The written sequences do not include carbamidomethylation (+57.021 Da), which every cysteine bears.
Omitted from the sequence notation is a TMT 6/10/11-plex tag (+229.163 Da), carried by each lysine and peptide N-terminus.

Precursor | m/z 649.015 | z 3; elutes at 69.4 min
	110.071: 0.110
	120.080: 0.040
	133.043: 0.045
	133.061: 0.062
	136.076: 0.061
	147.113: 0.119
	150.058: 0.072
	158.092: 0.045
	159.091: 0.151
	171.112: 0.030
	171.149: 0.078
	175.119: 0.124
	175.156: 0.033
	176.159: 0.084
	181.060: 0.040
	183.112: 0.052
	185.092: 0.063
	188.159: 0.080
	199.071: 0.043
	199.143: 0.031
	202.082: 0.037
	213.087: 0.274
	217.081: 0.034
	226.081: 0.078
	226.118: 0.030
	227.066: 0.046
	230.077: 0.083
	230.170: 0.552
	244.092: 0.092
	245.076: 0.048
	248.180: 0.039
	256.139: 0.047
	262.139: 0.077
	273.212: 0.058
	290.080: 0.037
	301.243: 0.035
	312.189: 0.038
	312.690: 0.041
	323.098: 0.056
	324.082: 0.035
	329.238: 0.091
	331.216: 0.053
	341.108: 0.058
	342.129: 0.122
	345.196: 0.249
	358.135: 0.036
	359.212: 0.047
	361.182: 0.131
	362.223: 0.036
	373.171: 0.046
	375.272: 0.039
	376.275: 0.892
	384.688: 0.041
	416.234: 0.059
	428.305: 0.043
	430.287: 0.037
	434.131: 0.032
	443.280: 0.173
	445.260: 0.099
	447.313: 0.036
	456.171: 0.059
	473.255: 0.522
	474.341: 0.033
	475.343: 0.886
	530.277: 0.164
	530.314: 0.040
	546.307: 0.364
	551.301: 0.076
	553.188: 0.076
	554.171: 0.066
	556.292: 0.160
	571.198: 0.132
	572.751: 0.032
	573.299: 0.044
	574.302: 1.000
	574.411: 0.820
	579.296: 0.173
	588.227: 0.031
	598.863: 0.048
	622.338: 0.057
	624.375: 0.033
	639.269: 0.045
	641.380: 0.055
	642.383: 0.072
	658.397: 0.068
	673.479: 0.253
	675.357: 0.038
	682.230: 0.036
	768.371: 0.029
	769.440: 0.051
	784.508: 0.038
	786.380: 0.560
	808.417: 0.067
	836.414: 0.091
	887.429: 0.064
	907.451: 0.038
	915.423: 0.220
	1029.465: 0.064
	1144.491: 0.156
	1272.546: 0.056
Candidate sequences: {"DQTPDENDQVVVK": "99%"}
PTMs: only the fixed ones
Intensity explained: 67%
Bonds covered: 11 of 12
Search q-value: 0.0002
Source protein: Insulin-like growth factor 2 mRNA-binding protein 3 (IGF2BP3, O00425)
Location: 526-538
Organism: Homo sapiens
Neutral mass: 1944.023 Da
Order taken from the database: P4-D5
Ions assigned: 376.275 -> y1; 475.343 -> y2; 574.411 -> y3; 673.479 -> y4; 345.196 -> b1; 473.255 -> b2; 574.302 -> b3; 786.380 -> b5; 915.423 -> b6; 1029.465 -> b7; 1144.491 -> b8; 1272.546 -> b9; 784.508 -> y5-NH3; 556.292 -> b3-H2O; 768.371 -> b5-H2O; 445.260 -> a2; 546.307 -> a3; 887.429 -> a6; 171.149 -> int(VV-CO); 185.092 -> int(PD-CO); 199.143 -> int(VV); 202.082 -> int(ND-CO); 213.087 -> int(PD); 217.081 -> int(DE-CO); 226.081 -> int(EN-H2O); 227.066 -> int(DE-H2O); 230.077 -> int(ND); 244.092 -> int(EN); 245.076 -> int(DE); 342.129 -> int(PDE); 358.135 -> int(NDQ); 456.171 -> int(PDEN); 571.198 -> int(PDEND); 230.170 -> whole tag

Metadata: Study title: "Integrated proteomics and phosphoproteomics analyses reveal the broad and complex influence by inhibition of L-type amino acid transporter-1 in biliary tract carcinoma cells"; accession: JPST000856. Origin (species): Homo sapiens. Cells treated with JPH203 for 1 day; proteins digested, TMT-labelled, phosphopeptides enriched by immobilized metal affinity chromatography (IMAC) or whole proteome analysed; fractionated; LC-MS/MS on Q Exactive with MS2-based TMT quantitation. Sample details: strain: KKU-100; material: biliary tract cancer cells; extract: whole proteome. Digestion was done with trypsin. The data come from Q Exactive.